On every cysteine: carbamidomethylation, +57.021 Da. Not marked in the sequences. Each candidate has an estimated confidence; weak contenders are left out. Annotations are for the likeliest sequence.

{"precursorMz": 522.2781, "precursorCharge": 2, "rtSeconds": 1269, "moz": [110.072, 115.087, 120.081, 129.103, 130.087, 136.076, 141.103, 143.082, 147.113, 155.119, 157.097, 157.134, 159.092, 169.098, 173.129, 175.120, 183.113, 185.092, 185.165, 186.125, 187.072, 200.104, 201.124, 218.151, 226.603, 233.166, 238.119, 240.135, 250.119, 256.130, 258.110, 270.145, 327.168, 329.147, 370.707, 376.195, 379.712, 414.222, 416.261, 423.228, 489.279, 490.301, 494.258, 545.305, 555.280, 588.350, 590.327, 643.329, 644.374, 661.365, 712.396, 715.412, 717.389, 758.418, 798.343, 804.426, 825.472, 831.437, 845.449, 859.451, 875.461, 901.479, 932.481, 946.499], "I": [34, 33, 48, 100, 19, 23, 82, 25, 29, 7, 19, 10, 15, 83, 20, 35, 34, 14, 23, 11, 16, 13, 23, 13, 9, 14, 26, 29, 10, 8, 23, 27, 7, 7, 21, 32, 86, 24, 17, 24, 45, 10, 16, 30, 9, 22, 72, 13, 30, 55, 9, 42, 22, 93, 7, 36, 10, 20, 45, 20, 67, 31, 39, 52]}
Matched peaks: 175.120 y1; 376.195 y4; 489.279 y5; 588.350 y6; 717.389 y7; 804.426 y8; 875.461 y9; 946.499 y10; 169.098 b2; 240.135 b3; 327.168 b4; 555.280 b6; 141.103 a2
Proposed sequence: PAASEVLGSGR (confidence 99%)
Calculated monoisotopic mass: 1042.5407 Da | Error: +0.9 ppm | Matched intensity: 28% | Bonds covered: 8 of 10 | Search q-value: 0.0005 | Residues whose order the peaks leave open: G8-G10

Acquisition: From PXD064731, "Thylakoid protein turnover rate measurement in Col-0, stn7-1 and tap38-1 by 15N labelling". Derived from Arabidopsis thaliana. Sample details: strain: Col-0; genotype: wild type; treatment: 15N metabolic labelling. Protease: trypsin. For these measurements the instrument was Orbitrap Exploris 240 and fragmentation was done by HCD.